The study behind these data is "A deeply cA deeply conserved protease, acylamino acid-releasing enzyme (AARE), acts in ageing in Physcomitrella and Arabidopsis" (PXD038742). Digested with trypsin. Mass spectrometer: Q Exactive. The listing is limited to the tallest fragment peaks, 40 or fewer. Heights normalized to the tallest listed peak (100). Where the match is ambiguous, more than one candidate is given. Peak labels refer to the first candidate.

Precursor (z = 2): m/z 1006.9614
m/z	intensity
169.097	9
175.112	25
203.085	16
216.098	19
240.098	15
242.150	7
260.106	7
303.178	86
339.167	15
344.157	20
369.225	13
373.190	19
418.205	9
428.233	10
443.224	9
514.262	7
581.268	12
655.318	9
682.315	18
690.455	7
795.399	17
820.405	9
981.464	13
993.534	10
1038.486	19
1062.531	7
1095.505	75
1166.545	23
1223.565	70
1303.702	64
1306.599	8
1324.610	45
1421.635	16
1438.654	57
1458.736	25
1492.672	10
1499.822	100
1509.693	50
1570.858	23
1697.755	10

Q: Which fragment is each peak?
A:
y2 +QR 303.18
y3 +D 418.21
y4 +Y 581.27
y5 +T 682.32
y6 +L 795.40
y8 +GE 981.46
y9 +G 1038.49
y10 +G 1095.51
y11 +A 1166.55
y12 +G 1223.57
y13 +T 1324.61
y14 +N 1438.65
y15 +A 1509.69
y17 +GM 1697.76
b2 +MA 203.09
b4 +LG 373.19
y13-H2O 1306.60
y14-NH3 1421.64
y15-NH3 1492.67
internal-NT 216.10
internal-ALG 242.15
internal-GMA 260.11
internal-ANTG 344.16

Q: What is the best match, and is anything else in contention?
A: MALGMANTGAGGGELTYDQR
Confidence: high

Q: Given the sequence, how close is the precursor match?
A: The deviation from the calculated m/z of 1006.9619 is -0.5 ppm.

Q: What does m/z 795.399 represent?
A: m/z 795.399 is identified as y6, representing the last 6 residues (LTYDQR), charge 1+.

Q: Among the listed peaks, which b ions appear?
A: b2 and b4.